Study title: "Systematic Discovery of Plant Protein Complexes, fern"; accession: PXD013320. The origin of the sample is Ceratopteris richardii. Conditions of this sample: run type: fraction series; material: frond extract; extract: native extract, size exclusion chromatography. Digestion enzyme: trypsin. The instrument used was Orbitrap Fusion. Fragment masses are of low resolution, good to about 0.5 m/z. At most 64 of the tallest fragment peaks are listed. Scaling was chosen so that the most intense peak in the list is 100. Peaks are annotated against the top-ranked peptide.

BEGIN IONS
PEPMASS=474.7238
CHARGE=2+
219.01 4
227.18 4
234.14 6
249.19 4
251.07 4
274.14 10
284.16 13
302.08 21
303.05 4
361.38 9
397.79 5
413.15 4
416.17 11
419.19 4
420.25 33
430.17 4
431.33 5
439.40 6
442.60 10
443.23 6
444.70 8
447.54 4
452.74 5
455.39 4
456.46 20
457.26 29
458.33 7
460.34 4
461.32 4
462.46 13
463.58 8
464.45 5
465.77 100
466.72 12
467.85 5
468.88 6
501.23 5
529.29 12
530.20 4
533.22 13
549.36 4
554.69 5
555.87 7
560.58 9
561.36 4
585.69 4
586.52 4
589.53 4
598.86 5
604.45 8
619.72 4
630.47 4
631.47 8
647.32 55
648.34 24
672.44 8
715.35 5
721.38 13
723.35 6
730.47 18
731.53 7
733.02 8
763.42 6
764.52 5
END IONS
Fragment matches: 234.14 = y2 +SK | 420.25 = y4 +GE | 533.22 = y5 +I | 647.32 = y6 +N | 302.08 = b2 +DW | 416.17 = b3 +N | 529.29 = b4 +I | 715.35 = b6 +GE | 284.16 = b2-H2O | 274.14 = a2 | 465.77 = precursor-H2O^2 | 530.20 = b4 isotope | 648.34 = y6 isotope
Assignment: DWNIGESK, probability 95%
Error: -1.9 ppm; Explained intensity: 46%; Source protein: E1 ubiquitin-activating enzyme (KP509_34G062100, A0A8T2QLB2); Residues: 565-572; Neutral mass: 947.433 Da